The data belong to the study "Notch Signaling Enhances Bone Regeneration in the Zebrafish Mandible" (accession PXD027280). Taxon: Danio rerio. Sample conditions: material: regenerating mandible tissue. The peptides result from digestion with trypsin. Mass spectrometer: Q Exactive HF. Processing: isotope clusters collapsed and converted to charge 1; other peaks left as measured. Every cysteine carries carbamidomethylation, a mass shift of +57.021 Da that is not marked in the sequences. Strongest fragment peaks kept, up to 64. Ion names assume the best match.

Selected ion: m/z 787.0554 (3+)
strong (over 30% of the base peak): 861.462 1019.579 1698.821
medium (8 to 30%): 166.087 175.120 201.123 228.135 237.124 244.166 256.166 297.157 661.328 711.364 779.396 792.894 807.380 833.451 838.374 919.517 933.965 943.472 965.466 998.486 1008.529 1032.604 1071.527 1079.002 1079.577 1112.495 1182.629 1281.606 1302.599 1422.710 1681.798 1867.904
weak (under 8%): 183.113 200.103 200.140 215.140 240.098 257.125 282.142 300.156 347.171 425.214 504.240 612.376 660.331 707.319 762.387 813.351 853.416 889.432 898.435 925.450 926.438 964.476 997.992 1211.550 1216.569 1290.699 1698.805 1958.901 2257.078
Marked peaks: 166.087 -> y1, 237.124 -> y2, 661.328 -> y6, 762.387 -> b6, 861.462 -> b7, 711.364 -> b12++, 792.894 -> b13++, 1698.821 -> b14, 898.435 -> b15++, 933.965 -> b16++, 997.992 -> b17++, 347.171 -> y3-H2O, 1681.798 -> b14-NH3, 889.432 -> b15-H2O++, 925.450 -> b16-NH3++, 215.140 -> a2, 297.157 -> int PAQ, 300.156 -> int PTT, 425.214 -> int PAQQ, 998.486 -> b17++ isotope
Best match: LEERPHVPTTFNYNPAQQAF 99%
Precursor mass error: +2.2 ppm
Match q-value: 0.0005
From protein: CCR4-NOT transcription complex subunit 2 (cnot2, A0A8M2BA34)
Position in protein: 511-530
Residues whose order the peaks leave open: L1-H6, P8-N12